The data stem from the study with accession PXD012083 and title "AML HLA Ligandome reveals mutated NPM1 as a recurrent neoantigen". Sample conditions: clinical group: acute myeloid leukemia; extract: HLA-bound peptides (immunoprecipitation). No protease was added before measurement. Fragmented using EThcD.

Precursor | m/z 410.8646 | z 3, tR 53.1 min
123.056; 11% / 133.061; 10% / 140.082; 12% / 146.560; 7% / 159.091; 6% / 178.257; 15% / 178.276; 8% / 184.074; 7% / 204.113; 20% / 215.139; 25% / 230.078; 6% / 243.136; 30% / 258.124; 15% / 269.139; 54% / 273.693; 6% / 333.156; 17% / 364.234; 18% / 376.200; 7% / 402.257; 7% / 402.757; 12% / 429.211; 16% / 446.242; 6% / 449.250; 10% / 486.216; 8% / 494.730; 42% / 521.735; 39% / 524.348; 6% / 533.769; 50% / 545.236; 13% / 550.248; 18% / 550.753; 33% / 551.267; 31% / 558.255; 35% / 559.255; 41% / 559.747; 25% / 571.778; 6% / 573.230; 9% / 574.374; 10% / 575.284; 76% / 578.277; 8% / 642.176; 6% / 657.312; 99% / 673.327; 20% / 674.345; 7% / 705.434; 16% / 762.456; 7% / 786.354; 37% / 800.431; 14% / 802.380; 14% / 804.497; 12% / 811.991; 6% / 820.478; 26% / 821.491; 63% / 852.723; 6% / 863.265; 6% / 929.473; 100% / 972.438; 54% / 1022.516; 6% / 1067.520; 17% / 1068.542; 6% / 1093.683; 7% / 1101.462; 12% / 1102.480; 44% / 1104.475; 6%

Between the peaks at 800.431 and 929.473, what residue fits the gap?
The spacing comes out at 129.042. That corresponds to glutamate (E), residue mass 129.043.

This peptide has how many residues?
Length: 9 residues.

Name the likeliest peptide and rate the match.
IEWEKPEHY (near certain, 99%)

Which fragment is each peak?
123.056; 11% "unknown" / 133.061; 10% "unknown" / 140.082; 12% "unknown" / 146.560; 7% "unknown" / 159.091; 6% "imm. W" / 178.257; 15% "unknown" / 178.276; 8% "unknown" / 184.074; 7% "unknown" / 204.113; 20% "unknown" / 215.139; 25% "a2" / 230.078; 6% "unknown" / 243.136; 30% "b2" / 258.124; 15% "unknown" / 269.139; 54% "unknown" / 273.693; 6% "unknown" / 333.156; 17% "unknown" / 364.234; 18% "unknown" / 376.200; 7% "unknown" / 402.257; 7% "unknown" / 402.757; 12% "unknown" / 429.211; 16% "b3" / 446.242; 6% "c3" / 449.250; 10% "unknown" / 486.216; 8% "y7-NH3(2+)" / 494.730; 42% "y7(2+)" / 521.735; 39% "unknown" / 524.348; 6% "unknown" / 533.769; 50% "c8(2+)" / 545.236; 13% "y4" / 550.248; 18% "y8-H2O(2+)" / 550.753; 33% "unknown" / 551.267; 31% "unknown" / 558.255; 35% "b4" / 559.255; 41% "y8(2+)" / 559.747; 25% "unknown" / 571.778; 6% "unknown" / 573.230; 9% "unknown" / 574.374; 10% "unknown" / 575.284; 76% "c4" / 578.277; 8% "unknown" / 642.176; 6% "unknown" / 657.312; 99% "z5" / 673.327; 20% "y5" / 674.345; 7% "unknown" / 705.434; 16% "unknown" / 762.456; 7% "unknown" / 786.354; 37% "z6" / 800.431; 14% "c6" / 802.380; 14% "y6" / 804.497; 12% "unknown" / 811.991; 6% "unknown" / 820.478; 26% "unknown" / 821.491; 63% "unknown" / 852.723; 6% "unknown" / 863.265; 6% "unknown" / 929.473; 100% "c7" / 972.438; 54% "z7" / 1022.516; 6% "unknown" / 1067.520; 17% "unknown" / 1068.542; 6% "unknown" / 1093.683; 7% "unknown" / 1101.462; 12% "z8" / 1102.480; 44% "z8+H" / 1104.475; 6% "unknown"

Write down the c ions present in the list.
c3, c4, c6, c7 and c8.

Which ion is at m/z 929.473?
m/z 929.473: c7, the first 7 residues (IEWEKPE), charge 1+.